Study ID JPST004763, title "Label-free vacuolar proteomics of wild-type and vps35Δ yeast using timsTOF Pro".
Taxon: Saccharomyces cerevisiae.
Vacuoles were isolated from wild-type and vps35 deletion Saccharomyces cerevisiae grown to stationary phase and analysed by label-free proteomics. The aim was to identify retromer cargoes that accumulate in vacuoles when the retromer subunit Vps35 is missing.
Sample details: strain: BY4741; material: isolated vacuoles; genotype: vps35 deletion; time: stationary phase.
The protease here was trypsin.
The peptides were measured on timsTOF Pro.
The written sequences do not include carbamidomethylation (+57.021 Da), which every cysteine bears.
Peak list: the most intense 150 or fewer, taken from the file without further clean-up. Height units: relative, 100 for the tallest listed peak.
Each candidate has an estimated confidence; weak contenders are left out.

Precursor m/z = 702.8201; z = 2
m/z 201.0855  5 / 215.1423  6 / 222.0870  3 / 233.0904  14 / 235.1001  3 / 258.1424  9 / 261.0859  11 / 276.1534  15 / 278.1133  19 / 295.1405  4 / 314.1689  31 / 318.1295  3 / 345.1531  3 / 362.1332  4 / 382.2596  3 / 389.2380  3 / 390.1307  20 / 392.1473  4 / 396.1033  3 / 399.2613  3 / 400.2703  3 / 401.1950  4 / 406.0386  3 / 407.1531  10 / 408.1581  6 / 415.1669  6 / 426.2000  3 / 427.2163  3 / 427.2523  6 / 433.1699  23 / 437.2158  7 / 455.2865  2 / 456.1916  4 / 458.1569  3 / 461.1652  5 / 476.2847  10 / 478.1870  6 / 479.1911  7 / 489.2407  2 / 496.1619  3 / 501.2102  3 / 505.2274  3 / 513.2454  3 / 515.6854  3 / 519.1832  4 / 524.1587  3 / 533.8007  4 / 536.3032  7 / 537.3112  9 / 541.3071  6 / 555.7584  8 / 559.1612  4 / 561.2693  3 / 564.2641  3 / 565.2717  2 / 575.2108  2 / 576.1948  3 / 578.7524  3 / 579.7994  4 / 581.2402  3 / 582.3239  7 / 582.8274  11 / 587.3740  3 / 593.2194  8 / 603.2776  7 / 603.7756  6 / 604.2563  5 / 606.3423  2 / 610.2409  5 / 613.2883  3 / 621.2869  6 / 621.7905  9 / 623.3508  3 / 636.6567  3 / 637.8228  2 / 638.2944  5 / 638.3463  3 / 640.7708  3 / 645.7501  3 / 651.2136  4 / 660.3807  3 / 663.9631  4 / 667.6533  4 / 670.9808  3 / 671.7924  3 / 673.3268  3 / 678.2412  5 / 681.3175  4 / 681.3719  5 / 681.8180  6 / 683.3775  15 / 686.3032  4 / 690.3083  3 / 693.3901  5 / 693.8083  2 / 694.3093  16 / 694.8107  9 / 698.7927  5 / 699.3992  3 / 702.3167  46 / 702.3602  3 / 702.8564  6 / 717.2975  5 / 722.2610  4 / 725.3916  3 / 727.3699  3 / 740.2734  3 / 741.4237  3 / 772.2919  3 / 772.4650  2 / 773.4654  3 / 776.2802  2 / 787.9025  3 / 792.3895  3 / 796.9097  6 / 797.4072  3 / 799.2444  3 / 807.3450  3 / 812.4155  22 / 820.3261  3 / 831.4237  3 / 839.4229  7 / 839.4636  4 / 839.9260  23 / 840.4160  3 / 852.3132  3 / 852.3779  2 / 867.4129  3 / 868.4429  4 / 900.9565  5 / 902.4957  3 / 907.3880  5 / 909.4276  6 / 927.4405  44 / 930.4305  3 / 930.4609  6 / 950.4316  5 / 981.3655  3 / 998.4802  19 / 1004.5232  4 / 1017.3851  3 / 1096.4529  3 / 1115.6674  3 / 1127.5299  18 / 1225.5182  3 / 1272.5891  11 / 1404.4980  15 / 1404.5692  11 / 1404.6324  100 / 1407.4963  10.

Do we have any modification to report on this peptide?
No, nothing to report.

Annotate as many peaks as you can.
276.1534,y2 +EK
389.2380,y3 +I
536.3032,y4 +F
683.3775,y5 +F
812.4155,y6 +E
927.4405,y7 +D
998.4802,y8 +A
1127.5299,y9 +E
564.2641,y9^2
621.2869,y10^2 +N
278.1133,b2 +YN
407.1531,b3 +E
478.1870,b4 +A
593.2194,b5 +D
722.2610,b6 +E
258.1424,y2-18
909.4276,y7-18
555.7584,y9-17^2
261.0859,b2-17
390.1307,b3-17
461.1652,b4-17
575.2108,b5-18
576.1948,b5-17
852.3132,b7-17
693.8083,precursor-18^2
694.3093,precursor-17^2
1404.6324,precursor
408.1581,b3 iso1
694.8107,precursor-17^2 iso1

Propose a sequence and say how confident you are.
YNEADEFFIEK (confidence 99%)

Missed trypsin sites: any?
Missed sites: 0.